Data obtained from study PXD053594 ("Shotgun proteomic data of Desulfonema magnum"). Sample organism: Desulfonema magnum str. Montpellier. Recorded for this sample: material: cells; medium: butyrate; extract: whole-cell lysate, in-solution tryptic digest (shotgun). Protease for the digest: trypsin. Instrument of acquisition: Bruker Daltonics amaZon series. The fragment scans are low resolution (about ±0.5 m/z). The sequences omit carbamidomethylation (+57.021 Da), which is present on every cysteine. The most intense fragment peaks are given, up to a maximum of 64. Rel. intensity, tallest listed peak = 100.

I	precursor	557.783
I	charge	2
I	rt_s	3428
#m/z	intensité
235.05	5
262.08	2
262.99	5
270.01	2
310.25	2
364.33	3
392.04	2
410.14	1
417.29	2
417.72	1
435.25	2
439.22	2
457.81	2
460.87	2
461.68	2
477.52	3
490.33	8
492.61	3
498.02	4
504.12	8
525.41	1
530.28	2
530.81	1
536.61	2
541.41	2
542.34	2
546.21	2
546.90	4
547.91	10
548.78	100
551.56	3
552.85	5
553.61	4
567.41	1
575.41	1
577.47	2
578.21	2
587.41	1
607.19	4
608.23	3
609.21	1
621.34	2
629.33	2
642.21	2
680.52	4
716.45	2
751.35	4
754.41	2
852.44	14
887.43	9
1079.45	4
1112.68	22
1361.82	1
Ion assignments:
| m/z | ion |
|---|---|
| 235.05 | a2 |
| 262.99 | b2 |
| 364.33 | b3 |
| 435.25 | b4 |
| 439.22 | y3 |
| 548.78 | precursor-H2O^2 |
| 680.52 | y5 |
| 751.35 | y6 |
| 852.44 | y7 |
Assignment: VYTAIQEYK
Match confidence: near certain
Chemical formula: C52H79N11O16
Share of listed intensity explained: 49%
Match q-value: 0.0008
From protein: 4-hydroxybenzoyl-CoA reductase, alpha subunit (hcrA, A0A975BW57)
Residues: 774-782
Precursor neutral mass: 1113.551 Da